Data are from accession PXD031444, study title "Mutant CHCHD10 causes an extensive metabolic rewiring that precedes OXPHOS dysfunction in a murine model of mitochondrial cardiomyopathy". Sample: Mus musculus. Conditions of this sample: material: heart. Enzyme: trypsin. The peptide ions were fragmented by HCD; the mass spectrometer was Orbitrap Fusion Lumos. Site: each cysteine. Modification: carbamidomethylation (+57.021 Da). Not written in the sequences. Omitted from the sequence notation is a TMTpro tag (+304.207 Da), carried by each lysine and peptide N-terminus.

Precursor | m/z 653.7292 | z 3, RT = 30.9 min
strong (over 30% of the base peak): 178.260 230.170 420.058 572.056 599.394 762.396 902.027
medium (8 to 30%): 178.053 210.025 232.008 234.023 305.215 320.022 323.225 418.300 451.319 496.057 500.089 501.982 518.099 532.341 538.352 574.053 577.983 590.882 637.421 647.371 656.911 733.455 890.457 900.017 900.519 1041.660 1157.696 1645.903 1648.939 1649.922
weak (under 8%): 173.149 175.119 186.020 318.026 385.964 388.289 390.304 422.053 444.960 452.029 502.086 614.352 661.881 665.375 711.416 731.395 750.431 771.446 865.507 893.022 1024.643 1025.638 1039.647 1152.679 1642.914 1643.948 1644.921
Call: INDN(deam)QKVSK
Posterior probability: 99%
Mass error: +2.0 ppm | Bond coverage: 8 of 8 | Precursor neutral mass: 1958.166 Da | Order taken from the database: none
Explained peaks:
305.215	intact tag
390.304	a1
418.300	b1
451.319	y1
532.341	b2
538.352	y2
590.882	y5-NH3(2+)
599.394	y5(2+)
637.421	y3
647.371	b3
656.911	y6(2+)
661.881	b6(2+)
711.416	b7(2+)
762.396	b4
771.446	y8(2+)
890.457	b5